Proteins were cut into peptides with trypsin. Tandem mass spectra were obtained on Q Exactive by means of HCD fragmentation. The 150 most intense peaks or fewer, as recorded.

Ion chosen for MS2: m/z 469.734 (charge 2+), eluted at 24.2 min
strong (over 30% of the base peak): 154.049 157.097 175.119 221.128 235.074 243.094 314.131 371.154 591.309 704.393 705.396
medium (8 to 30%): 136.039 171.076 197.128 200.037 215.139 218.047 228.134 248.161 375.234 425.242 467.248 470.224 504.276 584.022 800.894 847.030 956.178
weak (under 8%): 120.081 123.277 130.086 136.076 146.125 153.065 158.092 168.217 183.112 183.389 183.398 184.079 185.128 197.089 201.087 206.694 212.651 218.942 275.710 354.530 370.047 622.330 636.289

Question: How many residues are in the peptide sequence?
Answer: A total of 8 residues.

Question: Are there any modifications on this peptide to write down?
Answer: Yes, the following: oxidation on M2.

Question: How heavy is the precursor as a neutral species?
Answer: From (m/z − 1.00728) × 2 we get 937.453 Da.

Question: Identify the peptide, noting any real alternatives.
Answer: SM(ox)LSESLR (0.99)

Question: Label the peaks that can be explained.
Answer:
* 704.39 = y6+
* 591.31 = y5+
* 235.07 = b2+
* 705.40 = y6+ iso1
* 175.12 = y1+
* 375.23 = y3+
* 504.28 = y4+
* 171.08 = b2-CH4SO+
* 158.09 = y1-NH3+

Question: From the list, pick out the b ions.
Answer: b2.

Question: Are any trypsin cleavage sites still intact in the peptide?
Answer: The peptide contains none.